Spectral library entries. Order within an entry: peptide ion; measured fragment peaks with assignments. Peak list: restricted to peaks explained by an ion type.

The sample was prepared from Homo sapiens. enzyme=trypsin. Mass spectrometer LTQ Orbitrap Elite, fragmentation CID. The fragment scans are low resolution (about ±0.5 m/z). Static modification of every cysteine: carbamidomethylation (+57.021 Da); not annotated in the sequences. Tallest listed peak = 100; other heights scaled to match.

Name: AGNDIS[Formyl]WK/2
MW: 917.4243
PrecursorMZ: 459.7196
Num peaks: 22
147.10 6 y(1)
215.13 9 a(3)
243.21 6 b(3)
333.23 13 y(2)
340.14 7 b(4)-H2O
358.05 29 b(4)
395.83 59 y(6)(2+)
424.42 18 y(7)(2+)
430.26 16 y(3)-H2O
448.24 100 y(3)
449.24 16 y(3) isotope
450.58 79 precursor-H2O(2+)
471.29 8 b(5)
561.32 49 y(4)
562.37 15 y(4) isotope
569.33 6 b(6)-NH3
676.38 39 y(5)
677.36 14 y(5) isotope
790.39 58 y(6)
791.43 20 y(6) isotope
847.46 21 y(7)
848.43 10 y(7) isotope
Assignment confidence: 90%